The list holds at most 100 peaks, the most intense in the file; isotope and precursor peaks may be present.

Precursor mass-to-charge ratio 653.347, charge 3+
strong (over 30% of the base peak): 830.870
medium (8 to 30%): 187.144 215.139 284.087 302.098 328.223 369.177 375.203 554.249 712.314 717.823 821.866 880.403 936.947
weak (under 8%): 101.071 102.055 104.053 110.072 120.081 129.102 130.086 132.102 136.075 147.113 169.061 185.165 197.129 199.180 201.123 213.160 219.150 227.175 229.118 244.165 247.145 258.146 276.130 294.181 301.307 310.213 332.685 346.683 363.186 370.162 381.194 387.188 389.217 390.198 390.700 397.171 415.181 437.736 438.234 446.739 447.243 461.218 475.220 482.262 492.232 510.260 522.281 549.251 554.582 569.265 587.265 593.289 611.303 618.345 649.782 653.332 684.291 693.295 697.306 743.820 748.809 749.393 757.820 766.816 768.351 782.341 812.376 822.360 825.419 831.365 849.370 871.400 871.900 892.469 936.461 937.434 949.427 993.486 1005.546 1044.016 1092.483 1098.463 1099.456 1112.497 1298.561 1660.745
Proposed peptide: HARNNVSLLQSCIDLFK
ID confidence: 90%
Mods: none; Chemical formula: C85H140N26O25S; Calculated monoisotopic mass: 1957.0204 Da; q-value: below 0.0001; Organism: Mus musculus; Measured neutral mass: 1957.019 Da
Ion assignments: 147.113 -> y1 | 294.181 -> y2 | 825.419 -> y7 | 593.289 -> b5 | 346.683 -> b6^2+ | 390.198 -> b7^2+ | 892.469 -> b8 | 446.739 -> b8^2+ | 1005.546 -> b9 | 129.102 -> y1-18 | 130.086 -> y1-17 | 618.345 -> y5-17 | 936.461 -> y8-17 | 381.194 -> b7-18^2+ | 437.736 -> b8-18^2+ | 101.071 -> immonium Q | 110.072 -> immonium H | 120.081 -> immonium F | 390.700 -> b7^2+ iso1 | 438.234 -> b8-18^2+ iso1 | 447.243 -> b8^2+ iso1

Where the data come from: The sample originates from Mus musculus. Sample details: strain: C57BL/10J; extract: SDS lysate, MED FASP LysC and trypsin digest. Cleavage enzyme: trypsin. Which instrument and fragmentation? Q Exactive HF and HCD.